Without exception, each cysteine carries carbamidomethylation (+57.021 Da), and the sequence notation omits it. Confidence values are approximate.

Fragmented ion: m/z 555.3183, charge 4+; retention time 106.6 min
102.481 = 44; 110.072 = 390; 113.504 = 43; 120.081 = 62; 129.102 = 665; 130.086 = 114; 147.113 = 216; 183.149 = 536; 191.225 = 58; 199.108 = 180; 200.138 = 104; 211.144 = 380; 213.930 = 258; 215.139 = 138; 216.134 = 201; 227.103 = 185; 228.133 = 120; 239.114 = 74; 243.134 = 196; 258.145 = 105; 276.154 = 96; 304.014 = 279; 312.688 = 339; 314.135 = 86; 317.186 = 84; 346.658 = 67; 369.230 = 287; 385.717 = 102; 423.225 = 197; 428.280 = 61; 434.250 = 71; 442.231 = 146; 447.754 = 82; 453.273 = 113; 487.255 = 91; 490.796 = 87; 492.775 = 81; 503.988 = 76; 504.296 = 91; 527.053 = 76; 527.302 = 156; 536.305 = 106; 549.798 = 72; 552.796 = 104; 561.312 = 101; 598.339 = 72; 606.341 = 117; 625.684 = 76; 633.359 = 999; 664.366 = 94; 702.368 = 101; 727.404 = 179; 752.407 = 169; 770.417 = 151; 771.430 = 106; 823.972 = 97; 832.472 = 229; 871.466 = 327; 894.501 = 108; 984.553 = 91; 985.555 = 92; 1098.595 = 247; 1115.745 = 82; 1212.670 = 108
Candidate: LPESKPILELNITHPLFEK - confident
Modified residues: none
Intensity explained: 72%
Bond coverage: 13 of 18
Protein: Chaperone protein HtpG (htpG, A0AAI8MM16)
Protein's organism: Helicobacter cinaedi
Observed mass: 2217.244 Da
Stretches of unproven order: L1-P2, E3-K5, P6-I7, L8-E9
Labelled peaks: imm(H) at 110.072 | imm(F) at 120.081 | y1-H2O+ at 129.102 | y1-NH3+ at 130.086 | y1+ at 147.113 | a2+ at 183.149 | PE-CO internal at 199.108 | LN-CO internal at 200.138 | b2+ at 211.144 | IT internal at 215.139 | SK internal at 216.134 | PE internal at 227.103 | LN internal at 228.133 | TH internal at 239.114 | LE internal at 243.134 | y2-H2O+ at 258.145 | y2+ at 276.154 | PES internal at 314.135 | y5++ at 317.186 | y6++ at 385.717 | y3+ at 423.225 | PESK internal at 442.231 | PILE internal at 453.273 | PLFE internal at 487.255 | y8++ at 492.775 | b9++ at 504.296 | y4+ at 536.305 | y9++ at 549.798 | y10++ at 606.341 | y5+ at 633.359 | y12++ at 727.404 | y6-H2O+ at 752.407 | y6+ at 770.417 | y14-NH3++ at 823.972 | y14++ at 832.472 | y7+ at 871.466 | y8+ at 984.553 | y8+ 13C at 985.555 | y9+ at 1098.595

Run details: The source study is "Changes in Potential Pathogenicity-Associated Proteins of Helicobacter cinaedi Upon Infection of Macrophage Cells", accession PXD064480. Sample organism: Helicobacter cinaedi CCUG 18818 = ATCC BAA-847. The sample: strain: ATCC BAA-847. Proteolysis was carried out with trypsin. Measurements were performed with Q Exactive HF as the instrument.